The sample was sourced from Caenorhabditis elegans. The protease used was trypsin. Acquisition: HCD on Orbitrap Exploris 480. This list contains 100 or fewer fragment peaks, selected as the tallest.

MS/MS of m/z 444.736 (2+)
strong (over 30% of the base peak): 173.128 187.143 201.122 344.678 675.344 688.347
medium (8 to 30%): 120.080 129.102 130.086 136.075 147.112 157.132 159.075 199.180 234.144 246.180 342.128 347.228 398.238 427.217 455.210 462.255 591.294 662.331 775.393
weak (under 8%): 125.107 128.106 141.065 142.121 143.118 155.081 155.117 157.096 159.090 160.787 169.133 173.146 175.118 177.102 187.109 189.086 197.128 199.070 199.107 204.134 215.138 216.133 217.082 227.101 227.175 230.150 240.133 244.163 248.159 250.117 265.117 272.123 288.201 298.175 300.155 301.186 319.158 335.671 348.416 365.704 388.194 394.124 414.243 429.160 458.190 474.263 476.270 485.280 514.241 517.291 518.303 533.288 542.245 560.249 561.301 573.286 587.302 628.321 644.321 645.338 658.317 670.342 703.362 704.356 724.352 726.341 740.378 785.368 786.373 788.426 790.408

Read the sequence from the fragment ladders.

Precursor m/z 444.736 at 2+ works out to 887.457 Da neutral mass.

Beginning at water plus a proton (19.018), read the y ions from the C-terminus:
y1 147.112: +128.094 = K
y2 234.144: +87.032 = S
y3 347.228: +113.084 = L/I
y4 462.255: +115.027 = D
y5 591.294: +129.039 = E
y6 688.347: +97.053 = P
From the last y ion to the intact peptide (MH+): 200.12 = perhaps L/I + S, or T + V (order unknown)

Start at 1.007 (a proton) and follow the b series from the N-terminus:
b2 201.122: +200.115 = perhaps L/I + S, or T + V (order unknown)
b3 298.175: +97.053 = P
b4 427.217: +129.042 = E
b5 542.245: +115.028 = D
Step from the last b ion to MH+ less water: 328.21 = residues not identified by this step

These singly charged ions give only part of the sequence: {200.115}PEDLSK. L stands for leucine or isoleucine, which have the same mass.

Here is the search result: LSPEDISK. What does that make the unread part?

Gap 200.115 -> LS (200.116)
Total: 887.460 Da calculated, 887.457 Da from the precursor.

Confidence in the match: 99%
Ion assignments: 344.678 y6++ | 688.347 y6 | 173.128 a2 | 201.122 b2 | 342.128 internal-PED | 129.102 y1-H2O | 591.294 y5 | 462.255 y4 | 147.112 y1 | 234.144 y2 | 427.217 b4 | 455.210 internal-PEDI | 130.086 y1-NH3 | 347.228 y3 | 199.107 internal-PE-CO | 227.101 internal-PE | 542.245 b5 | 335.671 y6-H2O++ | 429.160 internal-SPED | 216.133 y2-H2O | 388.194 y7++ | 670.342 y6-H2O | 298.175 b3 | 573.286 y5-H2O | 724.352 b7-H2O